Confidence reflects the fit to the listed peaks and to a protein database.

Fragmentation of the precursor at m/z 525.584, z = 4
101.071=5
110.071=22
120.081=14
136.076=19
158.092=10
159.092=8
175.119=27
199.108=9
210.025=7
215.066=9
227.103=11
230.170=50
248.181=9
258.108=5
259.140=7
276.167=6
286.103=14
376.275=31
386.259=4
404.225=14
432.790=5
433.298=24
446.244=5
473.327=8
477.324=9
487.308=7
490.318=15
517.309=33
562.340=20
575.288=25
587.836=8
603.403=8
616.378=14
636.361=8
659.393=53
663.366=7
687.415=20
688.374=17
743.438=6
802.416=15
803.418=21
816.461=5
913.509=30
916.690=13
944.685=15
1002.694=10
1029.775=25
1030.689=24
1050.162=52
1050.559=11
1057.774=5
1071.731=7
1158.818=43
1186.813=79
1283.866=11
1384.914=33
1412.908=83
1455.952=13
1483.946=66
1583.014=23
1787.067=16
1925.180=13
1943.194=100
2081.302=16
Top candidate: [TMT6plex]-K[TMT6plex]K[TMT6plex]IEPEAVLQTR - 99%
Modified residues: a TMT 6/10/11-plex tag on the N-terminus, a TMT 6/10/11-plex tag on K1 and a TMT 6/10/11-plex tag on K2 | Chemical formula: C86[13C]12H170N21[15N]3O25 | Calculated mass: 2098.3083 Da | Taxon: Homo sapiens
Annotated peaks: 175.119 y(1) | 276.167 y(2) | 404.225 y(3) | 517.309 y(4) | 616.378 y(5) | 687.415 y(6) | 816.461 y(7) | 913.509 y(8) | 944.685 b(2) | 1057.774 b(3) | 1186.813 b(4) | 1283.866 b(5) | 1412.908 b(6) | 1483.946 b(7) | 1583.014 b(8) | 158.092 y(1)-NH3 | 259.140 y(2)-NH3 | 916.690 a(2) | 1029.775 a(3) | 1158.818 a(4) | 1384.914 a(6) | 1455.952 a(7) | 1050.162 p 2+ | 101.071 Q immonium | 230.170 whole tag

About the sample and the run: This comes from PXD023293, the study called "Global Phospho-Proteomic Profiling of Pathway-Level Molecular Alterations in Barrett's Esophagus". organism=Homo sapiens. The sample: material: esophageal biopsy; multiplexed: Barrett's esophagus, paired adjacent normal and non-Barrett's control biopsies. The enzyme used for digestion was trypsin. Instrument = Q Exactive HF-X. Note that fragments of known charge are reported as if singly charged.